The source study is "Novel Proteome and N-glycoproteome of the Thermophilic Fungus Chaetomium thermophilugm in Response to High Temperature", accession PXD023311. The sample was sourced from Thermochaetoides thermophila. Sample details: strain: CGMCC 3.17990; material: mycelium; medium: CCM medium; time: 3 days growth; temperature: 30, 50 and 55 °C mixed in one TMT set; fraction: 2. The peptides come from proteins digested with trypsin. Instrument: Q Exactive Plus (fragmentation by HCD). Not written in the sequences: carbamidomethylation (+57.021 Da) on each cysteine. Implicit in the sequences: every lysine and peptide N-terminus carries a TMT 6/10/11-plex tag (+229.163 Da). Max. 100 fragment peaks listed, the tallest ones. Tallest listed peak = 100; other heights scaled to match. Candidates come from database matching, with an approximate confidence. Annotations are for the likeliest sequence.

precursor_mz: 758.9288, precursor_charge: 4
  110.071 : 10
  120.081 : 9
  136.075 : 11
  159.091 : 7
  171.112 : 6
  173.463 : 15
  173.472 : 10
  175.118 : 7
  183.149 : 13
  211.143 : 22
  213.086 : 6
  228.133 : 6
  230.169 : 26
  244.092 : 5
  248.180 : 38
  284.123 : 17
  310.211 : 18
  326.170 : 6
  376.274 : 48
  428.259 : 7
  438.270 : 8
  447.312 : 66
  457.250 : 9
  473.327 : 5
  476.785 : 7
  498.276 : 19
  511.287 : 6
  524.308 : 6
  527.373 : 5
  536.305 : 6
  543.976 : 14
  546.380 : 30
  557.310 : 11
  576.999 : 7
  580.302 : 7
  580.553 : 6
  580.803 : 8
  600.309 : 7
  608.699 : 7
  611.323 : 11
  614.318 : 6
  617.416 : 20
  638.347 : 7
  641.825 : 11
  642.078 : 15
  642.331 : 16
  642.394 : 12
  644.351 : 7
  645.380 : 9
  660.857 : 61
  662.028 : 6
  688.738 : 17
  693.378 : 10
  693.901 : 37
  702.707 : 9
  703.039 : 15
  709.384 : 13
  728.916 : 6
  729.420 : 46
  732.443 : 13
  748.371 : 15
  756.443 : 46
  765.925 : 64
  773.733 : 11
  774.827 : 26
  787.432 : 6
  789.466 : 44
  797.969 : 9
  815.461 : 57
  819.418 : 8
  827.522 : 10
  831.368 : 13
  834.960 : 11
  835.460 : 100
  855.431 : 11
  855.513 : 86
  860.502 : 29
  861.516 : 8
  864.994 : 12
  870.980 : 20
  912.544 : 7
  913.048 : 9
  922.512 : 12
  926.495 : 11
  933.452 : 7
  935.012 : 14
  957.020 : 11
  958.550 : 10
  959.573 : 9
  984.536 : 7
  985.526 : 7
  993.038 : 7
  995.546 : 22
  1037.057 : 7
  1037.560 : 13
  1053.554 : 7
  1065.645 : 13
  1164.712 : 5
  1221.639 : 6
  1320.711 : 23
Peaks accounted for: 376.27 (y1 +K) | 645.38 (y7^2) | 693.90 (y8^2 +P) | 729.42 (y9^2 +A) | 835.46 (y11^2 +PD) | 557.31 (y11^3) | 870.98 (y12^2 +A) | 935.01 (y13^2 +Q) | 984.54 (y14^2 +V) | 527.37 (b3 +AIL) | 642.39 (b4 +D) | 756.44 (b5 +N) | 855.51 (b6 +V) | 1065.65 (b8 +PL) | 1164.71 (b9 +V) | 926.50 (y13-NH3^2) | 1320.71 (b21-NH3^2) | 827.52 (a6) | 284.12 (APD internal) | 310.21 (VPL internal) | 438.27 (PLVQ internal) | 230.17 (cleaved tag)
Candidates:
1) AILDNVPLVQAPDAPPKDESQK [90%]
Precursor error: -9.9 ppm
Matched intensity: 35%
Backbone bonds with an ion: 12 of 21
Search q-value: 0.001
Source protein: Replication factor C subunit 1 (CTHT_0013800, G0S1J3)
Location: 251-272
Neutral mass: 3031.686 Da